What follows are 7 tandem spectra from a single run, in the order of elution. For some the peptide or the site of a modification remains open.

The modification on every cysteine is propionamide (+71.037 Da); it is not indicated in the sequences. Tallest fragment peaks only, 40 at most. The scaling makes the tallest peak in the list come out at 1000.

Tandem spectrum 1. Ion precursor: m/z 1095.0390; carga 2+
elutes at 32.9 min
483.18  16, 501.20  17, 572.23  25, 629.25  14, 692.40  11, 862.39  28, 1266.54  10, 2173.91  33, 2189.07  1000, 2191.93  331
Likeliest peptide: KLLEAHEEQNSEAYTEAVK [60%]; none of these [40%]
Explained peaks:
692.40  b6
2189.07  precursor

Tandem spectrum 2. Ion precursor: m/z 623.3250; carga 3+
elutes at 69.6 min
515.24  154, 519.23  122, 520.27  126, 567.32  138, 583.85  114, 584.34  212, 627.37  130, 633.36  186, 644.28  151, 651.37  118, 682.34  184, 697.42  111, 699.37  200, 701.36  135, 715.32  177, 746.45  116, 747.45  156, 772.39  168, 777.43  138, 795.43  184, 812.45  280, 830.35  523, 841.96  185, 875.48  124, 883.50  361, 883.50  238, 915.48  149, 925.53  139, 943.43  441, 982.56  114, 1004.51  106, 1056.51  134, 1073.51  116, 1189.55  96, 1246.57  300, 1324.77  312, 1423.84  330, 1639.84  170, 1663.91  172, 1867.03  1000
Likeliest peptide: DLKLDNILLDAEGHCK [99%]
Calculated monoisotopic mass: 1866.9509 Da | Order not fixed by the main ion series: D1-L2, K3-N6, G13-K16
Explained peaks:
515.24  y4
567.32  b5-H2O
644.28  y5
682.34  b6-NH3
699.37  b6
715.32  y6
795.43  b7-NH3
812.45  b7
830.35  y7
925.53  b8
943.43  y8
1056.51  y9
1639.84  y14
Further peaks fit a co-eluting peptide: GKEEVASALVHILQSTGK/3 at m/z 623.01, with y5 520.27, y6 633.36, b8 772.39, y8 883.50, y9 982.56

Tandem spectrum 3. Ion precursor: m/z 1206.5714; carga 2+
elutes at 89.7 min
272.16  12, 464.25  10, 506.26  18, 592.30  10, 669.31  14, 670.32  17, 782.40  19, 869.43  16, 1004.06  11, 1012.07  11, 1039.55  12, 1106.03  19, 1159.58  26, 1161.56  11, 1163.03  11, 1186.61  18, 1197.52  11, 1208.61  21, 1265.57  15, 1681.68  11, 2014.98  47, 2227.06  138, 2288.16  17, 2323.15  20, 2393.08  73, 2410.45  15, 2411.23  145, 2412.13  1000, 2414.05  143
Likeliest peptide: ANPDPNCCLGVFGLSLYTTER [90%]
Calculated monoisotopic mass: 2411.1250 Da | Order not fixed by the main ion series: A1-N2, P3-D4, P5-V11, G13-L14, T18-R21
Explained peaks:
506.26  y4
669.31  y5
782.40  y6
869.43  y7
1039.55  y9
1186.61  y10
2014.98  y17
2227.06  y19
2412.13  precursor

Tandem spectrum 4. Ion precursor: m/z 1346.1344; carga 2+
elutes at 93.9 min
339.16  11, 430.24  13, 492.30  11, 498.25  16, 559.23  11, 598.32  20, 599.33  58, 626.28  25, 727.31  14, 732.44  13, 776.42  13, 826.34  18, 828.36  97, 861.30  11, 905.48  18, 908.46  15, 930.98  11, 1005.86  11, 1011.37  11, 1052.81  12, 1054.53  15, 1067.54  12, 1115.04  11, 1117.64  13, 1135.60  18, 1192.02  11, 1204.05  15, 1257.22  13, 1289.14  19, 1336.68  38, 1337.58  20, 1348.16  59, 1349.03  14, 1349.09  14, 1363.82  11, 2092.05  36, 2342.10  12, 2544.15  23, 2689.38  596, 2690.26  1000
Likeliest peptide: GQVSTATFLESCGVADLITTCYGGR [90%]
Calculated monoisotopic mass: 2690.2680 Da | Order not fixed by the main ion series: G1-V3, S4-L9, E10-D16, C21-R25
Explained peaks:
626.28  y5
727.31  y6
828.36  y7
905.48  b9
1054.53  y9
1204.05  y22++

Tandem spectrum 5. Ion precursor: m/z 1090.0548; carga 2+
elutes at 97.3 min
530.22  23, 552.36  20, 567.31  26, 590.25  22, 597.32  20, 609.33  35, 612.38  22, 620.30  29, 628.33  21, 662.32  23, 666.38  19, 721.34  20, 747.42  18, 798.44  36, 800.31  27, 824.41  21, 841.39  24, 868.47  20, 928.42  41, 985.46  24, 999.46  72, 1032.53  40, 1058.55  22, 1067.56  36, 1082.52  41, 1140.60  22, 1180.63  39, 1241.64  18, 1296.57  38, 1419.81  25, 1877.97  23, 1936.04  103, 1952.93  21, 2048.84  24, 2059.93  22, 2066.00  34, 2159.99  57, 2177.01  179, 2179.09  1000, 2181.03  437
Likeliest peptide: LPQLVDMAAQIASGM[+15.9949]AYVER [90%]
Calculated monoisotopic mass: 2178.0813 Da | Order not fixed by the main ion series: P2-D6, M7-A8, A9-Q10, G14-R20
Explained peaks:
620.30  y5-NH3
666.38  b6
841.39  y7
868.47  b8
928.42  y8
999.46  y9
1067.56  b10
1180.63  b11
2066.00  y19
2179.09  precursor

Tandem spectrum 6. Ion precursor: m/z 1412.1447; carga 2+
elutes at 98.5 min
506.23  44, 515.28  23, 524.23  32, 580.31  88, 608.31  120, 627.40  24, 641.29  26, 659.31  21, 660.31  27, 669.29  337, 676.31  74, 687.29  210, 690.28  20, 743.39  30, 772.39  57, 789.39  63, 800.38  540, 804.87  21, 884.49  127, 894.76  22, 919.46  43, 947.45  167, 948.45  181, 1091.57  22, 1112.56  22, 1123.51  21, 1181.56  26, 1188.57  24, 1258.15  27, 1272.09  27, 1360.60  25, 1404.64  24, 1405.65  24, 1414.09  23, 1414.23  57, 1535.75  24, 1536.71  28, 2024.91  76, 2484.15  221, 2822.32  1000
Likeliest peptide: [-17.0265]-QDLPSYLFPEDPSYDANVIDDEAVK [90%]
Calculated monoisotopic mass: 2822.2811 Da | Order not fixed by the main ion series: Q1-L3, P4-S5, P9-Y14, D15-V18, D20-K25
Explained peaks:
506.23  b5-H2O
524.23  b5
608.31  int. PSYLF
659.31  a6
669.29  b6-H2O
676.31  y6
687.29  b6
789.39  y7
800.38  b7
919.46  a8
947.45  b8
948.45  b8 iso1
1188.57  y11
2484.15  y22

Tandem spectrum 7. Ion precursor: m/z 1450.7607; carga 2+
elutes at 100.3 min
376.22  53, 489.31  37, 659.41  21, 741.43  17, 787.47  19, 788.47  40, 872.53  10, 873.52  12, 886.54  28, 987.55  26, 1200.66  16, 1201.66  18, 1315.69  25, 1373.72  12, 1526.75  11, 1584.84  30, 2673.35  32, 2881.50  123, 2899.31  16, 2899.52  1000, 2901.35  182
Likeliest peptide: LLGFGSALLDNVDPNPENFVGAGIIQTK via the M+1 peak [90%]
Calculated monoisotopic mass: 2898.5127 Da | Order not fixed by the main ion series: G3-L9, N11-V12, P14-F19, G21-A22, G23-I24, Q26-K28
Explained peaks:
376.22  y3
489.31  y4
659.41  y6
741.43  b8-H2O
787.47  y8
788.47  y8 iso1
872.53  b9
886.54  y9
987.55  b10
1200.66  b12
1201.66  b12 iso1
1315.69  b13
1584.84  y15
2673.35  y26
2899.52  precursor

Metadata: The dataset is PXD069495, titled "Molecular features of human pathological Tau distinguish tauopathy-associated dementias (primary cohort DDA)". The biological material was derived from Homo sapiens. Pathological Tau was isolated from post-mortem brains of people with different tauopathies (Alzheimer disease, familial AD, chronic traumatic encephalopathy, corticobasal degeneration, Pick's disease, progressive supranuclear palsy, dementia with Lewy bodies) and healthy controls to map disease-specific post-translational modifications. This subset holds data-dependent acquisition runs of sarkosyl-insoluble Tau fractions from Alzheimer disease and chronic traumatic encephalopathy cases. Sample details: material: cerebral cortex; clinical group: chronic traumatic encephalopathy; extract: sarkosyl-insoluble fraction. The proteins were cleaved with trypsin. Analysis was carried out on timsTOF Pro.